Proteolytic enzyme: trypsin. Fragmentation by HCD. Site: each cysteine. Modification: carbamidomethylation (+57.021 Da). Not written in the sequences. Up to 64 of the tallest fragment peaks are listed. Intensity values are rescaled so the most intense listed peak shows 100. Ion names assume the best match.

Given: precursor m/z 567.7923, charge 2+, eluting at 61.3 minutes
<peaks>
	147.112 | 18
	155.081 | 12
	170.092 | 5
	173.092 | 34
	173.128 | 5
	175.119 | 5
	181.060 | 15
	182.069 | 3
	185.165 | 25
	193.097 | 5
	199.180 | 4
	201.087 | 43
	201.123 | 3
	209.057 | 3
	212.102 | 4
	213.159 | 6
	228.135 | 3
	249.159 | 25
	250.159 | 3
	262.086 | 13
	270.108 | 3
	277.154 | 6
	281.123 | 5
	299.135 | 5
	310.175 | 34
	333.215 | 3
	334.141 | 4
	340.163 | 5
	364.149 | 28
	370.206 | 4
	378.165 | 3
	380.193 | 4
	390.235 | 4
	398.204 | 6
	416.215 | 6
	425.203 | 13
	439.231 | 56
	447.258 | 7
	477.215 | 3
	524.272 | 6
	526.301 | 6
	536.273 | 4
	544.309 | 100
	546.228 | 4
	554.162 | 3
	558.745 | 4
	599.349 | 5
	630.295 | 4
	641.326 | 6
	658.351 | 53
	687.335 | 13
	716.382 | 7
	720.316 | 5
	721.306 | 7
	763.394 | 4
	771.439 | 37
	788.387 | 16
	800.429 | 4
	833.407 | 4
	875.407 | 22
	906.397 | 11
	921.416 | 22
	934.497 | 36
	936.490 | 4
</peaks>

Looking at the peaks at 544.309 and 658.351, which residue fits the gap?
The observed gap, 114.042, agrees with the residue mass of asparagine (N), 114.043.

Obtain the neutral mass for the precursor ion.
The value is 1133.570 Da, the product of (m/z − 1.00728) and 2.

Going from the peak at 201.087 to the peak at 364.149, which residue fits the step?
The separation is 163.062, consistent with tyrosine (Y) at residue mass 163.063.

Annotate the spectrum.
ion	m/z
y6	544.309
y7	658.351
b2	201.087
y8	771.439
y9	934.497
a2	173.092
b3	364.149
YL-CO internal	249.159
y1	147.112
PG internal	155.081
y5	447.258
y7-NH3	641.326
y6-H2O	526.301
YL internal	277.154
PGGSV internal	398.204
PGGS internal	299.135
y4	390.235
NP internal	212.102
LN internal	228.135
y3	333.215

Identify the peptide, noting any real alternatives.
AEYLNPGGSVK
Confidence: confident, 99%
Likely also present: NM(+15.99)STYVDYK, 2+, precursor 568.75. Ions: b2 262.086, y2 310.175, y3 425.203, y4 524.272, y5 687.335, y6 788.387